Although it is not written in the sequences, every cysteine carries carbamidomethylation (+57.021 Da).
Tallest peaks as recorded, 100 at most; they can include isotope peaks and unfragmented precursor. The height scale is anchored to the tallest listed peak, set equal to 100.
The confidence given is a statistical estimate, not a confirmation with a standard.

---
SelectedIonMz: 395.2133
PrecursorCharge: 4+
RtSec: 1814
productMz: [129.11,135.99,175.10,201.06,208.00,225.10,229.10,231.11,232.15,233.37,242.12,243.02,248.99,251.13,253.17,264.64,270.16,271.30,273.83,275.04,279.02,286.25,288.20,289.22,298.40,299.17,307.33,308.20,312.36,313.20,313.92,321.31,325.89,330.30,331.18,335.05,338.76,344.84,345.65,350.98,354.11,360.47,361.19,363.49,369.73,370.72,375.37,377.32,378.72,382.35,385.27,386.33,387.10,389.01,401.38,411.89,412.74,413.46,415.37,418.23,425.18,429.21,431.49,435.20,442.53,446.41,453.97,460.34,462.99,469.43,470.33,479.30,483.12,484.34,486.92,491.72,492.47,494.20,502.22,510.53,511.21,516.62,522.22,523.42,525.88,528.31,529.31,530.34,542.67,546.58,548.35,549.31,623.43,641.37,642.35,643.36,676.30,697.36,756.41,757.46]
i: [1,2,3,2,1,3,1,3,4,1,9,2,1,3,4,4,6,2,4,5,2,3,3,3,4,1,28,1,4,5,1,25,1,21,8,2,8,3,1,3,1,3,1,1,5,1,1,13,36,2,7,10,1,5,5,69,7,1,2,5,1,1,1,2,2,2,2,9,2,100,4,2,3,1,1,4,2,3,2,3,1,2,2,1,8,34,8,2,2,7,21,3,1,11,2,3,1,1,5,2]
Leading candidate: LREELDYLKGEGR (0.99)
Theoretical neutral mass: 1576.8209 Da; Error: +2.0 ppm; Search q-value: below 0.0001; Source protein: Transcription elongation factor GreA (greA, U1F9G1); Residues whose order the peaks leave open: L1-R2, L8-K9, G10-E11
Peak annotations:
mz,ion
175.10,y1
232.15,y2
418.23,y4
330.30,y6(2+)
411.89,y7(2+)
469.43,y8(2+)
525.88,y9(2+)
270.16,b2
528.31,b4
641.37,b5
756.41,b6
378.72,b6(2+)
253.17,b2-NH3
242.12,a2
321.31,b5(2+) or y6-H2O(2+)
460.34,b7(2+) or y8-H2O(2+)
757.46,b6 13C

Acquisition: Sampled organism(s): Cutibacterium granulosum DSM 20700. Enzyme used for proteolysis: trypsin. Tandem mass spectra were obtained on Orbitrap Fusion Lumos by means of CID fragmentation. Fragment masses are of low resolution, good to about 0.5 m/z.